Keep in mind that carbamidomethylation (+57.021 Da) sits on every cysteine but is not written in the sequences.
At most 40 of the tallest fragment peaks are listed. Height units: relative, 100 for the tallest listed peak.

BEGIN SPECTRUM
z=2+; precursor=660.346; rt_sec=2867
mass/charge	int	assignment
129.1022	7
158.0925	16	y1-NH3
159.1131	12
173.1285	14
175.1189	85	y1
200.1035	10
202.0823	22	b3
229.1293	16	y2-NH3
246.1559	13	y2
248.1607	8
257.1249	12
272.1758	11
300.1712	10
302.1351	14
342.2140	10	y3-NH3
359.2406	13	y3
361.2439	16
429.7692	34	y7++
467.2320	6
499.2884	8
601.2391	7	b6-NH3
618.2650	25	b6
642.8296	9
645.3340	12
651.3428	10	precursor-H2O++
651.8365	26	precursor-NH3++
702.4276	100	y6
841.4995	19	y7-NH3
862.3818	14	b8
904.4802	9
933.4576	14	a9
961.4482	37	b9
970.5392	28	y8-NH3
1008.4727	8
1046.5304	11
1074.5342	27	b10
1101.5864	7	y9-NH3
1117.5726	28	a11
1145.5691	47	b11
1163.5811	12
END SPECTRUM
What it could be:
1. SGGMERPFVLAR: 0.99
Modifications: none | Formula: C57H94N18O16S | Bond coverage: 7 of 11 | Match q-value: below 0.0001 | Species: Homo sapiens | Precursor neutral mass: 1318.677 Da | Residues the ladder does not order: S1-G3, M4-E5, P7-F8

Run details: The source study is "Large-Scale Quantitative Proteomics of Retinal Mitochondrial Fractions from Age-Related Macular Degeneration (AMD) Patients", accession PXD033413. Sample from Homo sapiens. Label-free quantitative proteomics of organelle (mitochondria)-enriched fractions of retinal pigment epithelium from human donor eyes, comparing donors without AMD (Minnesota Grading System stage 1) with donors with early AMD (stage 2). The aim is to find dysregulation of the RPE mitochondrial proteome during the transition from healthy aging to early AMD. Conditions of this sample: material: retinal pigment epithelium, organelle-enriched fraction; clinical group: no AMD (Minnesota Grading System stage 1). The digestion used trypsin. Mass spectrometer used: Orbitrap Fusion Lumos.